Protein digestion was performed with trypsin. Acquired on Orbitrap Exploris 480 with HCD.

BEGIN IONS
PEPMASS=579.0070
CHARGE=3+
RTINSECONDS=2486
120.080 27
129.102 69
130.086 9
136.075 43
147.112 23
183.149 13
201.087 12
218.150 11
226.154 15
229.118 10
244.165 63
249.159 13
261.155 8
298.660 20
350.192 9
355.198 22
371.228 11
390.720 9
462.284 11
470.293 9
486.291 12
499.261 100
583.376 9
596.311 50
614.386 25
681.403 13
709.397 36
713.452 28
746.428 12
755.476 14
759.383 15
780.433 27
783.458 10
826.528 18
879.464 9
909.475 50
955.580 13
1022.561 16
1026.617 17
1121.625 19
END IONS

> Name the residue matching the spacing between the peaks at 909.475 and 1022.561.
Gap of 113.086 observed, consistent with residue mass 113.084 for leucine or isoleucine (L/I).

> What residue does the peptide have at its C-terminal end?
K, that is, lysine.

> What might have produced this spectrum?
RVQDPLAELVKIEPK - 0.99

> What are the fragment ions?
120.080 (b2-NH3++), 129.102 (y1-H2O), 130.086 (y1-NH3), 147.112 (y1), 201.087 (internal AE), 226.154 (y2-H2O), 244.165 (y2), 298.660 (b5++), 355.198 (b6++), 371.228 (internal KIE), 390.720 (b7++), 470.293 (internal ELVK), 486.291 (y4), 499.261 (b4), 596.311 (b5), 614.386 (y5), 681.403 (a6), 709.397 (b6), 713.452 (y6), 746.428 (b13++), 780.433 (b7), 909.475 (b8), 955.580 (y8), 1022.561 (b9), 1026.617 (y9), 1121.625 (b10)